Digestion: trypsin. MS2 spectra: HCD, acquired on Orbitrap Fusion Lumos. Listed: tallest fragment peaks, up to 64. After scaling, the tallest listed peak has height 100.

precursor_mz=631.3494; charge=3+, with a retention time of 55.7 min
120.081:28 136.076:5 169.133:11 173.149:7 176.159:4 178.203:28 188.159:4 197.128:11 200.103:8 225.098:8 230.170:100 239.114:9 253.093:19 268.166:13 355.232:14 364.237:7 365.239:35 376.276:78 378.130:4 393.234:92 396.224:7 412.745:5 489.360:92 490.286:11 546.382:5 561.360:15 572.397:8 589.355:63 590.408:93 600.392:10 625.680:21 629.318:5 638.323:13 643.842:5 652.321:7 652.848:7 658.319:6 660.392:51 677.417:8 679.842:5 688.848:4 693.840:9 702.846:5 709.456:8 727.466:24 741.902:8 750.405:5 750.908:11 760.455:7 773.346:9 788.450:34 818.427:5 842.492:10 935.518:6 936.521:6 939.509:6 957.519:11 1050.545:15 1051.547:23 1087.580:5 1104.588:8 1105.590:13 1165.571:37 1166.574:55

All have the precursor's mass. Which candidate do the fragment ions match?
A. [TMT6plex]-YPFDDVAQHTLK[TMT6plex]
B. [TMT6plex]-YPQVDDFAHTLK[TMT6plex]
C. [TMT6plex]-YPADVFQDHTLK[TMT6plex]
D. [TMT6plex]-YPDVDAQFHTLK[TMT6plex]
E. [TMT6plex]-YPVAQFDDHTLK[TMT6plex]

Choice E ([TMT6plex]-YPVAQFDDHTLK[TMT6plex]). The b and y ions that match come to 9 for A, 9 for B, 11 for C, 9 for D and 17 for E.

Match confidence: 99%
Annotated peaks:
| m/z | ion |
|---|---|
| 376.276 | y1 |
| 489.360 | y2 |
| 590.408 | y3 |
| 727.466 | y4 |
| 364.237 | y4^2 |
| 842.492 | y5 |
| 957.519 | y6 |
| 1104.588 | y7 |
| 750.405 | y11^2 |
| 393.234 | b1 |
| 490.286 | b2 |
| 589.355 | b3 |
| 660.392 | b4 |
| 788.450 | b5 |
| 935.518 | b6 |
| 1050.545 | b7 |
| 1165.571 | b8 |
| 572.397 | y3-18 |
| 709.456 | y4-18 |
| 355.232 | y4-18^2 |
| 412.745 | y5-18^2 |
| 939.509 | y6-18 |
| 365.239 | a1 |
| 561.360 | a3 |
| 760.455 | a5 |
| 169.133 | int PV-28 |
| 197.128 | int PV |
| 200.103 | int AQ |
| 225.098 | int DH-28 |
| 239.114 | int HT |
| 253.093 | int DH |
| 268.166 | int PVA |
| 378.130 | int FDD |
| 396.224 | int PVAQ |
| 658.319 | int PVAQFD |
| 120.081 | immonium F |
| 136.076 | immonium Y |
| 230.170 | whole tag |
| 936.521 | b6 isotope |